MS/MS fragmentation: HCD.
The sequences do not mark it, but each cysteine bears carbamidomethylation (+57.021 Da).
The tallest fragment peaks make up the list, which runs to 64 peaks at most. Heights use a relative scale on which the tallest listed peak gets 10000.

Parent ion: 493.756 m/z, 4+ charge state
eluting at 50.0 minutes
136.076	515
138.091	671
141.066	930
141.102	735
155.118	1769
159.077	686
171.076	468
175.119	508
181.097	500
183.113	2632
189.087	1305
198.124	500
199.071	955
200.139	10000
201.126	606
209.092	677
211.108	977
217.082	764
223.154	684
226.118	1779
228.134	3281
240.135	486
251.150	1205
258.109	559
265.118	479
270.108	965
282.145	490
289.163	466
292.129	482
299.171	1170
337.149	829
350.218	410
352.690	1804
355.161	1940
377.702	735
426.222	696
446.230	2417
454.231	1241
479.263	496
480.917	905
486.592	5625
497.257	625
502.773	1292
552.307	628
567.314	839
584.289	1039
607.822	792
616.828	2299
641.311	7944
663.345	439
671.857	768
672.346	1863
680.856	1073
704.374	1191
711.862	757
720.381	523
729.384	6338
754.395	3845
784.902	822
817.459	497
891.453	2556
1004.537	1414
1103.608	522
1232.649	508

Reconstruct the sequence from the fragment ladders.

The precursor at m/z 493.756 with charge 4+ has a neutral mass of 1970.995 Da.

y ladder, read from the C-terminal end, beginning with water plus a proton (19.018):
y1 175.119: +156.101 = R
y2 289.163: +114.044 = N
y3 426.222: +137.059 = H
y4 497.257: +71.035 = A
y5 584.289: +87.032 = S
y6 641.311: +57.022 = G
y7 754.395: +113.084 = L/I
y8 891.453: +137.058 = H
y9 1004.537: +113.084 = L/I
y10 1103.608: +99.071 = V
y11 1232.649: +129.041 = E
From the final y ion to the whole peptide (MH+): 739.35 = unidentified residues

b ions in order from the N-terminus, measured from a proton (1.007):
b2 228.134: +227.127 = a gap consistent with A + R, or L/I + N, or Q + V
b3 299.171: +71.037 = A

Across the two ladders, b 299.171 to the complement of y 1232.649: 441.19 = unidentified residues

What the steps support is <227.127>A<441.19>EVLHLGSAHNR; they leave the rest open. Each L may be isoleucine.

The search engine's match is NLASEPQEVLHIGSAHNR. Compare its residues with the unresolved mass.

227.127 = NL (calculated 227.127)
441.19 = SEPQ (calculated 441.186)
Its calculated mass is 1970.992 Da, and the precursor gives 1970.995.

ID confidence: very strong
Labelled peaks: 200.139 a2, 641.311 y6, 729.384 y13 2+, 486.592 y13 3+, 754.395 y7, 228.134 b2, 891.453 y8, 446.230 y8 2+, 616.828 y11 2+, 355.161 int. EPQ, 672.346 y12-NH3 2+, 226.118 int. PQ, 1004.537 y9, 189.087 int. SE-CO, 502.773 y9 2+, 454.231 int. PQEV, 251.150 int. LH, 704.374 int. PQEVLH, 299.171 b3, 680.856 y12 2+, 584.289 y5, 211.108 b2-NH3, 199.071 int. SE-H2O, 141.066 int. AS-H2O, 567.314 int. PQEVL, 337.149 int. EPQ-H2O, 784.902 y14-H2O 2+, 607.822 y11-H2O 2+, 671.857 y12-H2O 2+, 217.082 int. SE, 377.702 y7 2+, 426.222 y3, 159.077 int. AS, 223.154 int. LH-CO, 552.307 y10 2+, 497.257 y4, 258.109 int. QE, 720.381 y13-H2O 2+, 1103.608 y10, 175.119 y1, 1232.649 y11, 198.124 int. PQ-CO, 479.263 int. EVLH, 282.145 b3-NH3, 289.163 y2, 350.218 int. VLH